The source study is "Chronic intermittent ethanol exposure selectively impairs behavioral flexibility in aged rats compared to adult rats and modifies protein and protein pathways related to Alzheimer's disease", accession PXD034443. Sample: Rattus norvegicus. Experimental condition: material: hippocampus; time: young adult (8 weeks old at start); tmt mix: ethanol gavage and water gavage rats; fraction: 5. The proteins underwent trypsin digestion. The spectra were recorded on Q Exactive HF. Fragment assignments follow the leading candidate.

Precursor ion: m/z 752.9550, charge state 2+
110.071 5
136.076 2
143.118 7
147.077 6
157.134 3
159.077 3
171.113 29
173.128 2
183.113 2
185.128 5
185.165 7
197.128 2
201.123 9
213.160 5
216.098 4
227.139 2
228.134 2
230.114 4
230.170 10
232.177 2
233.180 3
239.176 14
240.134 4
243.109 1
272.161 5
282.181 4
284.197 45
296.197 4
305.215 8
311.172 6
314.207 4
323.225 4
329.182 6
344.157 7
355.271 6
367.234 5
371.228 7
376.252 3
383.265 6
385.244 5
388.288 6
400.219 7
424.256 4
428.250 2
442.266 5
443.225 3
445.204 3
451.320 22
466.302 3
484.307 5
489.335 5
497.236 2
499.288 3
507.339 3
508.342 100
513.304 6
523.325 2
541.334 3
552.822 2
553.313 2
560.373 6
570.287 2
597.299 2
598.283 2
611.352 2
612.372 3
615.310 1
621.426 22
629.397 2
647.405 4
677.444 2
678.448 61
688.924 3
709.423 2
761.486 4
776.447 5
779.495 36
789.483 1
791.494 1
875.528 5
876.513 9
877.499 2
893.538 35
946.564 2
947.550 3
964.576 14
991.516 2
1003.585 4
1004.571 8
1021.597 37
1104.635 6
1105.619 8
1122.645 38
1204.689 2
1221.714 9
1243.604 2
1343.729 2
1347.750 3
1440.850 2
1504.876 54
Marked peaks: y1 = 451.320, y2 = 508.342, y3 = 621.426, y4 = 678.448, y5 = 779.495, y6 = 893.538, y7 = 964.576, y8 = 1021.597, y9 = 1122.645, y10 = 1221.714, b2 = 171.113, b3 = 284.197, b4 = 383.265, b6 = 541.334, b7 = 612.372, y5-H2O = 761.486, y6-H2O = 875.528, y6-NH3 = 876.513, y7-H2O = 946.564, y7-NH3 = 947.550, y8-H2O = 1003.585, y8-NH3 = 1004.571, y9-H2O = 1104.635, y9-NH3 = 1105.619, y9-H2O²⁺ = 552.822, y9-NH3²⁺ = 553.313, y10-NH3 = 1204.689, b5-H2O = 466.302, b6-H2O = 523.325, a2 = 143.118, a4 = 355.271, AI-CO internal = 157.134, TG internal = 159.077, VT-CO internal = 173.128, VT-H2O internal = 183.113, AI internal = 185.128, IV-CO internal = 185.165, VT internal = 201.123, IV internal = 213.160, NT internal = 216.098, GIG internal = 228.134, TGA internal = 230.114, GAN internal = 243.109, TGI internal = 272.161, IVT-H2O internal = 296.197, IVT internal = 314.207, VTGA internal = 329.182, TGAN internal = 344.157, IVTG internal = 371.228, AIVT internal = 385.244, intact tag = 305.215
Best candidate: VAIVTGANTGIGK(tmtpro) [99%]
Monoisotopic mass: 1503.8945 Da
Mass error: +0.6 ppm
Matched intensity: 73%
Organism: Rattus norvegicus
Order taken from the database: V1-A2